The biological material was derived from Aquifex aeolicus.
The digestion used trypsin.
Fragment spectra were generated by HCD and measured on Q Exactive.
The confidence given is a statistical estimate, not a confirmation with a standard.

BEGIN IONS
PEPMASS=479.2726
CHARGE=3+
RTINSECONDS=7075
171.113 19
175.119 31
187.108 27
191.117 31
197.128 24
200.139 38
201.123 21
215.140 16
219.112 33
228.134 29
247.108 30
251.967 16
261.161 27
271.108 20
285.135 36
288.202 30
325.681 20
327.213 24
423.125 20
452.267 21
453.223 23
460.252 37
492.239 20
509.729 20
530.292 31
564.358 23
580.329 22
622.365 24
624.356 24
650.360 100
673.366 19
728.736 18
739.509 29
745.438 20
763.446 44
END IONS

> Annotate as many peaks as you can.
y6: 673.366
b2 +GI: 171.113
b3 +R: 327.213
b5 2+ +PP: 261.161
b6 +E: 650.360
b6 2+: 325.681
b7 +L: 763.446
b7-H2O: 745.438
a6: 622.365

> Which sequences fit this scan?
GIRPPELLFHSVA
Assignment confidence: confident

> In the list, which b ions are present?
b2, b3, b5, b6 and b7.

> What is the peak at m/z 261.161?
That's b5 2+ at m/z 261.161, in other words the first 5 residues (GIRPP), charge 2+.

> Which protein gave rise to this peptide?
OsmC family peroxiredoxin (aq_1515, O67481), residues 37 to 49.